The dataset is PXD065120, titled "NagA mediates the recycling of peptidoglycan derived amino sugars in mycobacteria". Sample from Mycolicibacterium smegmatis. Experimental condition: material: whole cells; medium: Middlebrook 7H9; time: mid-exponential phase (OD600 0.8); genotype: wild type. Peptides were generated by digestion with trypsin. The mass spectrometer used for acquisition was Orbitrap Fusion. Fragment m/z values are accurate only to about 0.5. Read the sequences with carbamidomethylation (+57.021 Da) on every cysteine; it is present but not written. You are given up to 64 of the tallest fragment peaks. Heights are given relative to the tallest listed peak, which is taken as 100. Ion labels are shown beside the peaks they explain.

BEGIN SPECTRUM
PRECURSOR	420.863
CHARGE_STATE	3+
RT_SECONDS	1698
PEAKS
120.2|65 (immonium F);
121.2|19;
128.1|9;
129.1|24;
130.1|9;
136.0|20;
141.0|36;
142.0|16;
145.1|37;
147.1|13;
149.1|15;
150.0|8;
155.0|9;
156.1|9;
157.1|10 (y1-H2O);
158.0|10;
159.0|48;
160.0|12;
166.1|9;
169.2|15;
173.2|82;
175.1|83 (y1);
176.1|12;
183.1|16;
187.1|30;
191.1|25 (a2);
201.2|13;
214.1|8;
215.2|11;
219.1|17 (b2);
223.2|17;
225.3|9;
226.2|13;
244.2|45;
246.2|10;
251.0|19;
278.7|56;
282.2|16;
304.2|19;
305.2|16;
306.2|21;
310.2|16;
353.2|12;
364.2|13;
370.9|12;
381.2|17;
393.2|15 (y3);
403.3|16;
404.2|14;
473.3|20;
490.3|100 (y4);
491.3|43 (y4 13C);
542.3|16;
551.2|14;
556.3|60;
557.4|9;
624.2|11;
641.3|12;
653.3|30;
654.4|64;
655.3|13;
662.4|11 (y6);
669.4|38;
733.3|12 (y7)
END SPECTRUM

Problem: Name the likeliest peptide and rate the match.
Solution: FAGDHAGDPAFR, near certain, 99%

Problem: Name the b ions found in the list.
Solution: b2.